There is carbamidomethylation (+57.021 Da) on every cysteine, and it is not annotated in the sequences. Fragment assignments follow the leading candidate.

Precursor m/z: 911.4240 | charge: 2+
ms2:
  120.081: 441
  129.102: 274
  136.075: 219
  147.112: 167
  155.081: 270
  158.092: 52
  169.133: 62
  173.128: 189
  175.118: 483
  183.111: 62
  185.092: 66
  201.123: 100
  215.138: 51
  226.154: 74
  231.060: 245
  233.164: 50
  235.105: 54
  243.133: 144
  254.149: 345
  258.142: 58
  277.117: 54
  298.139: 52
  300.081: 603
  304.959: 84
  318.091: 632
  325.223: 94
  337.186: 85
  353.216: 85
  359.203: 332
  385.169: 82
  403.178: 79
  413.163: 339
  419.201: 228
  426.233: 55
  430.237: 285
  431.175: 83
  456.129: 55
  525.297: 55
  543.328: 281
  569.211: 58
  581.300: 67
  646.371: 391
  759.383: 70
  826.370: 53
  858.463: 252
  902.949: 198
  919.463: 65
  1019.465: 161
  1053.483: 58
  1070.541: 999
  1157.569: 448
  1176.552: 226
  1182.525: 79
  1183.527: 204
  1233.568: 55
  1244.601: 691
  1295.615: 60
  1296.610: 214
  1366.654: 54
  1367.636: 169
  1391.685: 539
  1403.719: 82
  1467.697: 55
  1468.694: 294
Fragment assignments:
120.08	imm. F
158.09	y1-NH3+
173.13	int SI-CO
175.12	y1+
183.11	int SI-H2O
185.09	int SP
201.12	int SI
231.06	b2+
235.11	int FS
300.08	b3-H2O+
318.09	b3+
359.20	y3+
403.18	a4+
413.16	b4-H2O+
430.24	y4+
431.18	b4+
543.33	y5+
858.46	y8+
1070.54	y10+
1157.57	y11+
1244.60	y12+
1391.69	y13+
Proposed sequence: DDSIFSSPDVTDIAPSR
Confidence: 99%
Next best: none in contention
PTMs: none | Precursor mass error: -5.2 ppm | Bonds covered: 11 of 16 | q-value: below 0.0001 | From protein: DNA repair protein XRCC4 (Xrcc4, Q924T3) | Residues: 248-264 | Taxon: Mus musculus | Measured neutral mass: 1820.833 Da | Residues the ladder does not order: P8-D9, V10-D12, P15-S16

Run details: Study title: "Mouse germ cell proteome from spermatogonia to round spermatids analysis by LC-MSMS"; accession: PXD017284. This sample is of Mus musculus origin. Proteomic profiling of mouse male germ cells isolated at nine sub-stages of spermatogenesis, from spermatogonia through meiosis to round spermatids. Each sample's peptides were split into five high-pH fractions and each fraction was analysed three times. Conditions of this sample: material: male germ cells; fraction: fraction 1. Digested with trypsin. Mass spectrometer Q Exactive HF, fragmentation HCD.